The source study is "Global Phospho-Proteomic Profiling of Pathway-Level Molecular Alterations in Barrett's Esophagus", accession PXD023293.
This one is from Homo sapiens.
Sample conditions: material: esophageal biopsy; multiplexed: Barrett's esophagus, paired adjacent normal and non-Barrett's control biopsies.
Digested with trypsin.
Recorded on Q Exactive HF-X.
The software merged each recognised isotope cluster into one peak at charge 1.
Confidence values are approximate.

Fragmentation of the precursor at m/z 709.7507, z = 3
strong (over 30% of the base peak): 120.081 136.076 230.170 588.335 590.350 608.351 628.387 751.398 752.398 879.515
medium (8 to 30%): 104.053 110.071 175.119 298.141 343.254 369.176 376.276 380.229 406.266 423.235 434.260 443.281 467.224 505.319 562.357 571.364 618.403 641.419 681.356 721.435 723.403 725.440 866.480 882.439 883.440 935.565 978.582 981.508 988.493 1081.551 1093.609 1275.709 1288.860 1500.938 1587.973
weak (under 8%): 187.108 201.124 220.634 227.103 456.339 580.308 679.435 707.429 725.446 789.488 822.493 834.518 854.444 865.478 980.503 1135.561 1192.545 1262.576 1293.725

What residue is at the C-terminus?
Residue: arginine (R).

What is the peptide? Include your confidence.
(tmt)-LLDGPPGVDVTLLPAPPAR
Reliability: very high

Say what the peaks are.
{"175.119": "y1", "220.634": "y4++", "230.170": "whole tag", "343.254": "b1", "369.176": "int(PGVD)", "423.235": "y4-NH3", "456.339": "b2", "571.364": "b3", "608.351": "y6", "628.387": "b4", "707.429": "b5-H2O", "721.435": "y7", "725.440": "b5", "822.493": "b6", "834.518": "y8", "879.515": "b7", "935.565": "y9", "978.582": "b8", "1093.609": "b9", "1275.709": "b11-H2O", "1293.725": "b11"}

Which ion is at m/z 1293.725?
m/z 1293.725 is identified as b11, representing the first 11 residues (LLDGPPGVDVT), charge 1+.

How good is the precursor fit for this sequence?
theoretical_mz=709.7507; error=0.0 ppm.